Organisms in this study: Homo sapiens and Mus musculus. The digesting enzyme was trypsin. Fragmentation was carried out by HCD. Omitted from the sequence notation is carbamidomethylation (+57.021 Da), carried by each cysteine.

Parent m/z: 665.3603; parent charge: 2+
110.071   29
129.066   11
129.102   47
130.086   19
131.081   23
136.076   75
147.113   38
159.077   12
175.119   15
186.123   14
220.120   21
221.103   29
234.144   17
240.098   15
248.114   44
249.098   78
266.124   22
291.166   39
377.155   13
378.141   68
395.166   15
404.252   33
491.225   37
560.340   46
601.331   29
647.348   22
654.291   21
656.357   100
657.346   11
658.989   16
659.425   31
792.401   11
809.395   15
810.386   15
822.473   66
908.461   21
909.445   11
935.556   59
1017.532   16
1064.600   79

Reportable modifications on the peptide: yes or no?
No, nothing to report.

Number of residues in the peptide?
It contains 12 residues.

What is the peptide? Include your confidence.
QHELYVGVLGSK
How sure: 99%

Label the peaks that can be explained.
p-H2O^2+ = 656.357; y10 = 1064.600; b2-NH3 = 249.098; Y immonium = 136.076; b3-NH3 = 378.141; y8 = 822.473; y9 = 935.556; y1-H2O = 129.102; y6 = 560.340; b2-H2O = 248.114; y3 = 291.166; y1 = 147.113; b4-NH3 = 491.225; y4 = 404.252; y11^2+ = 601.331; H immonium = 110.071; b2 = 266.124; b5-NH3 = 654.291; b8-H2O = 908.461; y1-NH3 = 130.086; y2 = 234.144; b7-H2O = 809.395; b3 = 395.166; b3-H2O = 377.155; b8-NH3 = 909.445

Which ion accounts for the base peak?
m/z: 656.357 | Ion: p-H2O^2+ | Description: the whole peptide after loss of water

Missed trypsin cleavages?
Zero missed sites.

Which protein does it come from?
N(G),N(G)-dimethylarginine dimethylaminohydrolase 1 (Ddah1, Q9CWS0, Mus musculus), residues 46 to 57.

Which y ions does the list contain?
y1, y2, y3, y4, y6, y8, y9, y10 and y11.